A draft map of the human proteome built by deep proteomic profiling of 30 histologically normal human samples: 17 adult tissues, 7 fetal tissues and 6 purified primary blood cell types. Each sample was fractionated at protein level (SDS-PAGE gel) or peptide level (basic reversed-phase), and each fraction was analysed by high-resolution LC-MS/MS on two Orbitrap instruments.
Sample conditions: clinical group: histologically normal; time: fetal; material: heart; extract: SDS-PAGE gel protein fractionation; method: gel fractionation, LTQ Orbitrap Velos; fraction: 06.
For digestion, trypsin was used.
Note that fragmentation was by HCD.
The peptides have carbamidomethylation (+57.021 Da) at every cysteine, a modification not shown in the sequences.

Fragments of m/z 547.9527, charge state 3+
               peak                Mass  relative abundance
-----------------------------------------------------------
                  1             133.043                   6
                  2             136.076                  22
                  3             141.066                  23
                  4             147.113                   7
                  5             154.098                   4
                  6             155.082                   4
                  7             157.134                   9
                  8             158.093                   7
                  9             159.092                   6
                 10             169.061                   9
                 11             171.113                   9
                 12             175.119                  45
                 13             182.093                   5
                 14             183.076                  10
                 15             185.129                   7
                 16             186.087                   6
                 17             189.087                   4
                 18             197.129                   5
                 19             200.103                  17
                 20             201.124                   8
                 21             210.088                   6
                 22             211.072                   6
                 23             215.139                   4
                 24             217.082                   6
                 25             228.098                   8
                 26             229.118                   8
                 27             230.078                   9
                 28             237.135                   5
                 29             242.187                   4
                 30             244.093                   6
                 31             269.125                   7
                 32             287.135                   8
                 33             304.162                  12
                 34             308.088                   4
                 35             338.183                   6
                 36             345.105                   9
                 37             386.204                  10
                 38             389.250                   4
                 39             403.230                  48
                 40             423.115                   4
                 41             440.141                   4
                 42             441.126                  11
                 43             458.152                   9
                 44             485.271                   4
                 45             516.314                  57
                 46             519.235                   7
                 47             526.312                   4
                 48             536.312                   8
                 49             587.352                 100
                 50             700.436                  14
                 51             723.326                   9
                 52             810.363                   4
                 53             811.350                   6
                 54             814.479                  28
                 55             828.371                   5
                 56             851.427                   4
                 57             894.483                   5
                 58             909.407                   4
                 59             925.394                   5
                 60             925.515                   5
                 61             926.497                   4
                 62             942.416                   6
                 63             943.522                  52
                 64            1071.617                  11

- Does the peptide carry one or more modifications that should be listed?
  Yes, it has acetylation on the N-terminus.

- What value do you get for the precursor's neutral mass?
  Neutral mass: 1640.836 Da; formula: (m/z − 1.00728) × 3.

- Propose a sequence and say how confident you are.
  (+42.01)-ANDDLKENIAIVER
Match probability: 99%

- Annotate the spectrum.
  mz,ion
157.134,internal-IA-CO
158.093,y1-NH3
175.119,y1
185.129,internal-IA
200.103,a2
201.124,internal-DL-CO
210.088,b2-H2O
211.072,b2-NH3
228.098,b2
229.118,internal-DL
230.078,internal-ND
242.187,internal-LK
244.093,internal-EN
287.135,y2-NH3
304.162,y2
345.105,internal-NDD
386.204,y3-NH3
403.230,y3
440.141,b4-H2O
441.126,b4-NH3
458.152,b4
485.271,internal-LKEN
516.314,y4
536.312,y9²⁺
587.352,y5
700.436,y6
810.363,b7-H2O
811.350,b7-NH3
814.479,y7
828.371,b7
925.394,b8-NH3
925.515,y8-H2O
926.497,y8-NH3
942.416,b8
943.522,y8
1071.617,y9